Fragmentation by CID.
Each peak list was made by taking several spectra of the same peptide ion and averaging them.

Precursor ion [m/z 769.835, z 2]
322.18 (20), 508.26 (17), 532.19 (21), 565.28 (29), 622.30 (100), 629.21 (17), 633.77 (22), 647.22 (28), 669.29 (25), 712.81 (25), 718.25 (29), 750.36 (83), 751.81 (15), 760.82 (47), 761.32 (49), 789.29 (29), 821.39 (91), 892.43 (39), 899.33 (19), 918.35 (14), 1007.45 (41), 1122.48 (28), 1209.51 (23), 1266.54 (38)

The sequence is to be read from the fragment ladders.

At charge 2+, a precursor m/z of 769.835 gives a neutral mass of 1537.655 Da.

Reading from the C-terminal end, the y series starts at water plus a proton (19.018):
y2 322.18: +303.16 = a gap that may be F + R (this step gives no order)
y3 508.26: +186.08 = W
y4 565.28: +57.02 = G
y5 622.30: +57.02 = G
y6 750.36: +128.06 = Q
y7 821.39: +71.03 = A
y8 892.43: +71.04 = A
y9 1007.45: +115.02 = D
y10 1122.48: +115.03 = D
y11 1209.51: +87.03 = S
y12 1266.54: +57.03 = G
Going from the last y ion to the whole peptide (MH+): 272.12 = a gap that this step does not resolve

The b ions, taken from the N-terminus, build up from a proton (1.007):
b ion 532.19: +531.18 = a gap that this step does not resolve
b ion 647.22: +115.03 = D
b ion 718.25: +71.03 = A
b ion 789.29: +71.04 = A

These singly charged ions give only part of the sequence: <gap 272.12>GSDDAAQGGW<gap 303.16>.

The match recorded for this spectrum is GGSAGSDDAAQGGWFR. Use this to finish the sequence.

272.12 = GGSA (calculated 272.112)
303.16 = FR (calculated 303.170)
The peptide's calculated mass is 1537.655 Da.

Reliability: near certain
Fragment assignments: [(322.18, "y_2"), (508.26, "y_3"), (532.19, "b_7"), (565.28, "y_4"), (622.30, "y_5"), (629.21, "b_8-H2O"), (633.77, "y_12²⁺"), (647.22, "b_8"), (669.29, "y_13²⁺"), (712.81, "y_14²⁺"), (718.25, "b_9"), (750.36, "y_6"), (760.82, "parent-H2O²⁺"), (761.32, "parent-NH3²⁺"), (789.29, "b_10"), (821.39, "y_7"), (892.43, "y_8"), (899.33, "b_11-H2O"), (1007.45, "y_9"), (1122.48, "y_10"), (1209.51, "y_11"), (1266.54, "y_12")]